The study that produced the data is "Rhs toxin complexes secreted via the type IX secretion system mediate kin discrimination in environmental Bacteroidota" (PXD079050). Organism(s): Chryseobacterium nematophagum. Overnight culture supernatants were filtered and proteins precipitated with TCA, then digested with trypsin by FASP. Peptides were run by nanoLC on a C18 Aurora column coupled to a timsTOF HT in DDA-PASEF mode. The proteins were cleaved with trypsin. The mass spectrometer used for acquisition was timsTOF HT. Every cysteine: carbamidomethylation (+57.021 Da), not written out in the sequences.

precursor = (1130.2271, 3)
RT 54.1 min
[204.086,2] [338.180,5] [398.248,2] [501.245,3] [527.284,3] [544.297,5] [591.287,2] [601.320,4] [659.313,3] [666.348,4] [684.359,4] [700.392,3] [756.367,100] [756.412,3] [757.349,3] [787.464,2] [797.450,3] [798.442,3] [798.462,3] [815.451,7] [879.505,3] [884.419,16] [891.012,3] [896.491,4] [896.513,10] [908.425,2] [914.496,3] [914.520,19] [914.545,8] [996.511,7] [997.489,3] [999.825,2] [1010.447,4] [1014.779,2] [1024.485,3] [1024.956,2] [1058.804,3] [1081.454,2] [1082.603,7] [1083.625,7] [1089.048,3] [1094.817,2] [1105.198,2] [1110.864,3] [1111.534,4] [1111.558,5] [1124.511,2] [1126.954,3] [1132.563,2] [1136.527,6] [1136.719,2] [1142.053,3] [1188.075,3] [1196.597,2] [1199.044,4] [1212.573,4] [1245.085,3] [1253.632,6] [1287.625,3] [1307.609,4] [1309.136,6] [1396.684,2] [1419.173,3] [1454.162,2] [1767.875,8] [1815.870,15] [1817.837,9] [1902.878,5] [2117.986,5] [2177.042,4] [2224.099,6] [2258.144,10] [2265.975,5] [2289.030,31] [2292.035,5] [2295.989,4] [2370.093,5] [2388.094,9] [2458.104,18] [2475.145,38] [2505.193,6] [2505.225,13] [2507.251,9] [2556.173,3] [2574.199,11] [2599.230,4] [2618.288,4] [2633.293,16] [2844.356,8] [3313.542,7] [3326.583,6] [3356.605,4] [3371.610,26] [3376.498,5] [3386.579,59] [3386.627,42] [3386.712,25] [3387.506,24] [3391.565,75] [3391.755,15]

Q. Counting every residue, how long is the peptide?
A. Residue count: 31.

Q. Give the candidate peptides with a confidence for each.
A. LTTIDGTLVSVGNTNSPNFNMTNLQPGTYYR, probability 99%

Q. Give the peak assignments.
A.
- 756.367: y6
- 2475.145: y22
- 2289.030: y20
- 914.520: b9
- 2458.104: y22-NH3
- 884.419: y7
- 2633.293: b25
- 1815.870: y15
- 2505.225: b24
- 2574.199: y23
- 896.513: b9-H2O
- 2388.094: y21
- 1767.875: b18-NH3
- 815.451: b8
- 1082.603: b11-H2O
- 2370.093: y21-H2O
- 544.297: b5
- 2117.986: y18
- 1902.878: y16
- 338.180: y2
- 1111.558: y9
- 601.320: b6
- 2177.042: b21
- 684.359: b7-H2O
- 2556.173: y23-H2O
- 501.245: y3
- 659.313: y5
- 797.450: b8-H2O
- 908.425: y15 2+

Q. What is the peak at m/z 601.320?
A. It is b6 at m/z 601.320: the first 6 residues (LTTIDG), charge 1+.